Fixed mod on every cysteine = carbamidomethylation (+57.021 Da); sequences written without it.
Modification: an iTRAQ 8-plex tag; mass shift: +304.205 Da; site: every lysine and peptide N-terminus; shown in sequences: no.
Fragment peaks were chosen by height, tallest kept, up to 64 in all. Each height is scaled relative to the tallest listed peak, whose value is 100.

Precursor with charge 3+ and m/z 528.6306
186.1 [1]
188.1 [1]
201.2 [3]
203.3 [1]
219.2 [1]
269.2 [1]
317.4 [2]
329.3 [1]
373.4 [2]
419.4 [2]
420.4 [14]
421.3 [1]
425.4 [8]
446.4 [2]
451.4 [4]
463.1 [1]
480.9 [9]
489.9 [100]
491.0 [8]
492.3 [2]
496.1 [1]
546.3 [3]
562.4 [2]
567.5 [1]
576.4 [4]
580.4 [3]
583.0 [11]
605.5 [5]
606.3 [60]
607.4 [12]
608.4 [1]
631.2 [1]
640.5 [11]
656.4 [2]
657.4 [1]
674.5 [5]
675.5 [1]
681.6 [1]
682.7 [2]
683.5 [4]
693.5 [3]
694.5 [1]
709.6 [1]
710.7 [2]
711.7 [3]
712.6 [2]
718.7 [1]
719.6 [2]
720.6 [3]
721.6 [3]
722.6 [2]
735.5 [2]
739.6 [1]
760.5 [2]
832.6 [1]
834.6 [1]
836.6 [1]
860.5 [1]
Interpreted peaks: y1 +K = 451.4, y2 +E = 580.4, y3 +I = 693.5, y4(2+) +R = 425.4, y5(2+) +E = 489.9, y7(2+) +AD = 583.0, b1 +D = 420.4, b3 +AD = 606.3, y5-H2O(2+) = 480.9, b1 iso1 = 421.3, b3 iso1 = 607.4, y3 iso1 = 694.5
Suggested sequence: DADERIEK
Certainty: 99%
Competing matches: none
Elemental formula: C53[13C]14H114N18[15N]2O23
Error: -4.8 ppm
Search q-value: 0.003
Precursor neutral mass: 1582.870 Da

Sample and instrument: Sample from Rattus rattus. Digested with trypsin. MS instrument: LTQ Orbitrap Velos | fragmentation: CID. The fragment scans are low resolution (about ±0.5 m/z).